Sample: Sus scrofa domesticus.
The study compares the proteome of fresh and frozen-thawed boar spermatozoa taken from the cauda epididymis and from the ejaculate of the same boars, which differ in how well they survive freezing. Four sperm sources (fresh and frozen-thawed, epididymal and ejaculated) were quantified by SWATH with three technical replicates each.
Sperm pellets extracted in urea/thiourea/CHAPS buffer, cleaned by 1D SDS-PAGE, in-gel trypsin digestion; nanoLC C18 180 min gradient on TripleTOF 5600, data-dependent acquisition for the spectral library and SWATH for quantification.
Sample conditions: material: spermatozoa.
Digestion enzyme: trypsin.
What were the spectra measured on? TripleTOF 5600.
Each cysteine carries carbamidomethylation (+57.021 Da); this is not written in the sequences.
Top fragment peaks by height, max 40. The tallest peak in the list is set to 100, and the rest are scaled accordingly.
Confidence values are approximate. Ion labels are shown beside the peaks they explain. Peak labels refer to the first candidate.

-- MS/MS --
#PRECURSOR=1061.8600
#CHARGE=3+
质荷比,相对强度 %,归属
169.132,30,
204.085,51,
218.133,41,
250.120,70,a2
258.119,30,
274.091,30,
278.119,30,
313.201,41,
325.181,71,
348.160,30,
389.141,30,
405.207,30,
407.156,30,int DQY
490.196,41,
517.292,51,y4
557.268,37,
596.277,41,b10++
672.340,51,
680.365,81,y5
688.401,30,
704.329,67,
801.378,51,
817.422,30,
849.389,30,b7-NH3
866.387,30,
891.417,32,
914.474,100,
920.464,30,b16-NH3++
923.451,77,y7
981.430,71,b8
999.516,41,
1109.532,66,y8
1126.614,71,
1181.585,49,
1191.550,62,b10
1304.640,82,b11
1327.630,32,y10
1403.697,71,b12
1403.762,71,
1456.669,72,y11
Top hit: NYPSKFEDPIIVPVQEFAWDQYLQEK
Estimated confidence: 0.90
Mods: none
Molecular formula: C150H215N33O44
Calculated mass: 3182.5601 Da
Mass error: -0.6 ppm
Intensity explained: 44%
Measured neutral mass: 3182.558 Da
Residues whose order the peaks leave open: N1-D8, P9-I10, P13-Q15, F17-A18, D20-Q21, L23-K26